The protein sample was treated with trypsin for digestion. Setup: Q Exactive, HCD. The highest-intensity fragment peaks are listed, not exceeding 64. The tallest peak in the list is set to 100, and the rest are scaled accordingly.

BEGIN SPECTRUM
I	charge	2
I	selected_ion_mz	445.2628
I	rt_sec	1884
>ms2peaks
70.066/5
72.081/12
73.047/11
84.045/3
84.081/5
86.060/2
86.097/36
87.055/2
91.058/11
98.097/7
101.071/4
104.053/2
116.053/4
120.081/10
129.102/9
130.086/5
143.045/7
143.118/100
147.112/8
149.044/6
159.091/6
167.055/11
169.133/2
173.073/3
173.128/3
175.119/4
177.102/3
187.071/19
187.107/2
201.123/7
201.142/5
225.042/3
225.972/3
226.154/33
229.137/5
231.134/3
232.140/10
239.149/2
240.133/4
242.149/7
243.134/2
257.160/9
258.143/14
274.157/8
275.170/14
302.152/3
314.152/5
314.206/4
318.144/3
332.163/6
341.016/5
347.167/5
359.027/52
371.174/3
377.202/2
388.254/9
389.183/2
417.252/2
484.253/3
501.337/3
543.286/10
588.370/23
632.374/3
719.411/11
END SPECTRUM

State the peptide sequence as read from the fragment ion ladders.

The precursor ion at m/z 445.2628 carries charge 2+, so its neutral mass is 888.511 Da.

Here is the y series, read from the C-terminus and starting from water plus a proton (19.018):
y1 147.112: +128.094 = K
y2 275.170: +128.058 = Q
y3 388.254: +113.084 = L/I
y4 501.337: +113.083 = L/I
y5 588.370: +87.033 = S
y6 719.411: +131.041 = M
What remains between the final y ion and the whole peptide (MH+)? 170.11 = L/I with the terminal +57.02

With a proton (1.007) as the starting point, the b ladder from the N-terminus reads:
b? 302.152: +301.145 = a gap of unknown composition
b? 389.183: +87.031 = S

Match: [Carbamidomethyl]-LMSLIQK, calculated mass 888.510 Da. The ladders do not distinguish L from I.

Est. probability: 90%
Peak annotations:
84.045  immonium Q-NH3
84.081  immonium K-NH3
86.097  immonium L/I
101.071  immonium Q
104.053  immonium M
129.102  y1-H2O
130.086  y1-NH3
143.118  a1
147.112  y1
173.128  internal SL-CO
201.123  internal SL
242.149  internal IQ
257.160  y2-H2O
258.143  y2-NH3
274.157  a2
275.170  y2
302.152  b2
314.152  internal MSL-H2O
314.206  internal SLI
332.163  internal MSL
371.174  b3-H2O
388.254  y3
389.183  b3
484.253  b4-H2O
501.337  y4
588.370  y5
719.411  y6